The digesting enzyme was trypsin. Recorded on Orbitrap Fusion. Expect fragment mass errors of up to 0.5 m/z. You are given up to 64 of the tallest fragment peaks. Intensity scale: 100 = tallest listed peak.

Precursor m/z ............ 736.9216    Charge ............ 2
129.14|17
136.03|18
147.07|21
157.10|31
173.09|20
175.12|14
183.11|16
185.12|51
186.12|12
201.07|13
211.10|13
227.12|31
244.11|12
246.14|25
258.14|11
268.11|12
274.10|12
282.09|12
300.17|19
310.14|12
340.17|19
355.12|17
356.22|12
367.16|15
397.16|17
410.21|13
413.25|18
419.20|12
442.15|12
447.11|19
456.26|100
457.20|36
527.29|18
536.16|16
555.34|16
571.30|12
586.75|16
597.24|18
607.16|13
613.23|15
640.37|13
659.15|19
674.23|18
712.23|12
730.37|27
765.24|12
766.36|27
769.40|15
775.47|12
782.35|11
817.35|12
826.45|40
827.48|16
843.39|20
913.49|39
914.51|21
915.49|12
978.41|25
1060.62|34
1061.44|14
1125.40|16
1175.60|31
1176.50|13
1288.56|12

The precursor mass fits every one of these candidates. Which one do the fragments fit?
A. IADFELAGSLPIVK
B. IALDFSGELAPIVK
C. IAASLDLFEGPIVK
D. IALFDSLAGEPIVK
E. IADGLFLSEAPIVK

B fits best. b and y ions with a match: 8 for A, 13 for B, 6 for C, 9 for D and 9 for E.

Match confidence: 99%
Labelled peaks:
y1-H2O 129.14
y1 147.07
a2 157.10
b2 185.12
y2 246.14
b4 413.25
y4 456.26
y4 isotope 457.20
y5 527.29
y6 640.37
y7 769.40
y8 826.45
y8 isotope 827.48
y9 913.49
y9 isotope 914.51
y10 1060.62
y10 isotope 1061.44
y11 1175.60
y11 isotope 1176.50
y12 1288.56